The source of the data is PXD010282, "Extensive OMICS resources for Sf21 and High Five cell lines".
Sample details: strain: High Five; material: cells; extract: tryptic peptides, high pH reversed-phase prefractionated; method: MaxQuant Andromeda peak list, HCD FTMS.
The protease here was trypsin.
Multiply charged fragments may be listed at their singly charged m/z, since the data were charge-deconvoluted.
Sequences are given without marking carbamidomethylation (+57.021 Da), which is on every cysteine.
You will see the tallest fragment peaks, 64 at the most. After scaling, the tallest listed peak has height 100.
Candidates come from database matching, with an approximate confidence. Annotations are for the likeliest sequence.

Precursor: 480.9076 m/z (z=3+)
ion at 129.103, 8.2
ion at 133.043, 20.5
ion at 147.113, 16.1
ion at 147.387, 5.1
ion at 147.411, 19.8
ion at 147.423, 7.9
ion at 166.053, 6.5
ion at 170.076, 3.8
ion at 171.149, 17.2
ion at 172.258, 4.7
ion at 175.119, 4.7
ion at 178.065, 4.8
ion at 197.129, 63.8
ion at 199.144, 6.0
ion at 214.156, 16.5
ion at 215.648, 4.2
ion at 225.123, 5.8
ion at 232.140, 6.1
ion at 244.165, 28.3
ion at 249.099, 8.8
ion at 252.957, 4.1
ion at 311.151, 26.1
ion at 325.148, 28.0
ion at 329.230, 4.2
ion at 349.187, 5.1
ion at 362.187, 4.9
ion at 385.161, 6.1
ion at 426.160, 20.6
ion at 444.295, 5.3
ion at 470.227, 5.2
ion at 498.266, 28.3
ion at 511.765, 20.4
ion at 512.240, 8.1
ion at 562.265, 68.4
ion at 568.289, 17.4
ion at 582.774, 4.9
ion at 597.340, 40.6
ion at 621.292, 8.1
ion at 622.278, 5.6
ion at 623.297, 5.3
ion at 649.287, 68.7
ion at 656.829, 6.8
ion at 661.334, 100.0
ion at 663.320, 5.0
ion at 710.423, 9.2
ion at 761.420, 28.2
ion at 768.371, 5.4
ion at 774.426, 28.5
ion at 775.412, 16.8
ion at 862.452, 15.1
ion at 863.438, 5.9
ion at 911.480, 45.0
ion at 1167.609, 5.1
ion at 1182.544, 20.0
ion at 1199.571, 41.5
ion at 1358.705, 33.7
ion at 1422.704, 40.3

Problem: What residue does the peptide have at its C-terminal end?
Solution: Lysine (K)

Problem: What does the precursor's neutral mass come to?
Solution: That works out to 1439.701 Da: (m/z − 1.00728) × 3.

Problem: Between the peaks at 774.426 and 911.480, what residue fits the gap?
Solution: The step is 137.054; histidine (H) has residue mass 137.059 and matches it.

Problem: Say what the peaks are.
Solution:
  661.334 y(6)+
  649.287 b(5)-H2O+
  562.265 y(5)+
  911.480 y(8)+
  1199.571 y(10)+
  597.340 y(6)-CH4SO+
  774.426 y(7)+
  498.266 y(5)-CH4SO+
  244.165 y(2)+
  325.148 b(5)-H2O++
  133.043 immonium C(cam)
  511.765 y(9)-NH3++
  1182.544 y(10)-NH3+
  214.156 a(2)+
  147.113 y(1)+
  710.423 y(7)-CH4SO+
  129.103 y(1)-H2O+
  656.829 y(11)++
  225.123 b(2)-NH3+

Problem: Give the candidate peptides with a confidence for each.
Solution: QLCQHIVGM[Oxidation]NPK [0.99]

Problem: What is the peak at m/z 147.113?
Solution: That peak, m/z 147.113, is y(1)+: the last residue (K), charge 1+.

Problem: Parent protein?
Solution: Elongation factor Ts, mitochondrial (LOC113493195, A0A7E5VEY4, Trichoplusia ni), residues 252 to 263.

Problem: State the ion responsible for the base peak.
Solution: m/z 661.334 is identified as y(6)+, representing the last 6 residues (VGMNPK), charge 1+.

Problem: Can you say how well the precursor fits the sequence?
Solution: Theoretical m/z = 480.9077, thus error = -0.3 ppm.